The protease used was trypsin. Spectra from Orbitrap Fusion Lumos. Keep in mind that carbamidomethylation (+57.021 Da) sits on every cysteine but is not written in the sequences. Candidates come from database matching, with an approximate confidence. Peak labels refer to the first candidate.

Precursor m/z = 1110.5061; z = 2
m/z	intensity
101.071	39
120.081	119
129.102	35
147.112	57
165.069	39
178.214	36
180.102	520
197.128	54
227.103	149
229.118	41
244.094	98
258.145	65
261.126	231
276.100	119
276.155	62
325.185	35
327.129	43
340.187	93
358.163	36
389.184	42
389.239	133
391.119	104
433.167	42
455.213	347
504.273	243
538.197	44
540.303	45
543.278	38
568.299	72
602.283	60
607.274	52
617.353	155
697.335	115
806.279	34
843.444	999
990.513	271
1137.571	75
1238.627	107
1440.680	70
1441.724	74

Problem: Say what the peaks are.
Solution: 101.071 is Q immonium, 120.081 is F immonium, 129.102 is y1-H2O, 147.112 is y1, 197.128 is b2-CH4SO, 227.103 is PE internal, 229.118 is ID internal, 244.094 is QD internal, 258.145 is y2-H2O, 261.126 is b2, 276.100 is M[Oxidation]Q internal, 276.155 is y2, 325.185 is b3-CH4SO, 340.187 is PEI internal, 358.163 is EID internal, 389.184 is b3, 389.239 is y3, 455.213 is PEID internal, 538.197 is M[Oxidation]QDF internal, 568.299 is PEIDL internal, 617.353 is y5, 697.335 is PEIDLE internal, 843.444 is y7, 990.513 is y8, 1137.571 is y9, 1238.627 is y10, 1440.680 is y12

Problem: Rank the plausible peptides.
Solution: IM[Oxidation]QDFESDTFFPEIDLEK (almost certain)

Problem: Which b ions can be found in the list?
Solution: b2 and b3.

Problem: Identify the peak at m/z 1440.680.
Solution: The annotation at m/z 1440.680 is y12, which stands for the last 12 residues (SDTFFPEIDLEK), charge 1+.